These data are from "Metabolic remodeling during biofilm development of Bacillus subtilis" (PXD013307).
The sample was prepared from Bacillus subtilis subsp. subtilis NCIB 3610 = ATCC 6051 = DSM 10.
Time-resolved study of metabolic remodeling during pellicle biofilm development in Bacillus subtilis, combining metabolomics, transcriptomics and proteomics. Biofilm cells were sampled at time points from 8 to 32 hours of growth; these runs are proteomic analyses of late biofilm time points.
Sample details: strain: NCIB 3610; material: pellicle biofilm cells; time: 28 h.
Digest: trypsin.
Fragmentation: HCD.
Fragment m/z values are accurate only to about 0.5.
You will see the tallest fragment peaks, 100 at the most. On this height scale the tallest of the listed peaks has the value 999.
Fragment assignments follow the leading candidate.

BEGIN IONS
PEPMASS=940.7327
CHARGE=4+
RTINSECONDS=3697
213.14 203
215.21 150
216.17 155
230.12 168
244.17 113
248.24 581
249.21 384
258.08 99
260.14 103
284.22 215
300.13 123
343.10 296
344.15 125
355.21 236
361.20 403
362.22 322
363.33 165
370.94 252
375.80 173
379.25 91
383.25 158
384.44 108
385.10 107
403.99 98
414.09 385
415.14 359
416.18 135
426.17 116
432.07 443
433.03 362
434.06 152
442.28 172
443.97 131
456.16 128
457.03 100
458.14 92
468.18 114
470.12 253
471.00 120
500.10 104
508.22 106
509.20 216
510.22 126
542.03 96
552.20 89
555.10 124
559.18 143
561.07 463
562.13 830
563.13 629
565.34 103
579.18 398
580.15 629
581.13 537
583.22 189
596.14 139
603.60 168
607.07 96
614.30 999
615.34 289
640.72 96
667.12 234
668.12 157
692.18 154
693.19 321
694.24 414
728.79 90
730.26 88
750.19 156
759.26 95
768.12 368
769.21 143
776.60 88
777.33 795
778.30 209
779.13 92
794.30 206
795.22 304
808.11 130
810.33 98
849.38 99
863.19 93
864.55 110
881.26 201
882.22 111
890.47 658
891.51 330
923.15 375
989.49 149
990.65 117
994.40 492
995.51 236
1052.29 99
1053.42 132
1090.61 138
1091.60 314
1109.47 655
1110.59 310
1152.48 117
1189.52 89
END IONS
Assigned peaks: 614.30 (y6), 777.33 (y7), 890.47 (y8), 1109.47 (b10), 994.40 (b9), 923.15 (y18^2+), 768.12 (b7), 891.51 (y8 M+1), 1110.59 (b10 M+1), 615.34 (y6 M+1), 995.51 (b9 M+1), 667.12 (b6), 778.30 (y7 M+1), 881.26 (b8), 989.49 (y9), 769.21 (b7 M+1), 1090.61 (y10), 990.65 (y9 M+1), 882.22 (b8 M+1), 260.14 (y2), 1189.52 (b11-17)
Possible sequences: {"HMQNGVTLIDPMNTYISPDAVIGSDTVIYPGTVIK": "90%"}
Elemental formula: C167H267N41O53S2
Calculated mass: 3758.8899 Da
Share of listed intensity explained: 30%
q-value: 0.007
Organism: Bacillus subtilis
Order taken from the database: H1-V6, P11-S17, P18-D25, P30-V33, I34-K35